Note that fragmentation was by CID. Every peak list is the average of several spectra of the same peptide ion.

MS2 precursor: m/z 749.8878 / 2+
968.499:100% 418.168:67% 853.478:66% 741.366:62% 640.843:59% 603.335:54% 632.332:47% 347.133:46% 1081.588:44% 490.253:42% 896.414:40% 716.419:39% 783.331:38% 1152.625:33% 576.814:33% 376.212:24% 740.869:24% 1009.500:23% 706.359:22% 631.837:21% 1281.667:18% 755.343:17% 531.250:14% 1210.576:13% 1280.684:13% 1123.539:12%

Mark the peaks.
347.133 is b3, 376.212 is y4, 418.168 is b4, 490.253 is y5, 531.250 is b5, 576.814 is y11++, 603.335 is y6, 631.837 is y12-H2O++, 632.332 is y12-NH3++, 640.843 is y12++, 706.359 is y13++, 716.419 is y7, 740.869 is p-H2O++, 741.366 is p-NH3++, 755.343 is a7, 783.331 is b7, 853.478 is y8, 896.414 is b8, 968.499 is y9, 1009.500 is b9, 1081.588 is y10, 1123.539 is b10, 1152.625 is y11, 1210.576 is b11, 1280.684 is y12, 1281.667 is y12 13C

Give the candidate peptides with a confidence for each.
SMQAIDHIINSAAK 99%

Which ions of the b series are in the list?
b3, b4, b5, b7, b8, b9, b10 and b11.

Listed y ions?
y4, y5, y6, y7, y8, y9, y10, y11, y12 and y13.

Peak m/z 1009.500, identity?
m/z: 1009.500 | Ion: b9 | Description: the first 9 residues (SMQAIDHII), charge 1+

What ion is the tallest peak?
The peak at m/z 968.499 is assigned to y9, which represents the last 9 residues (DHIINSAAK), charge 1+.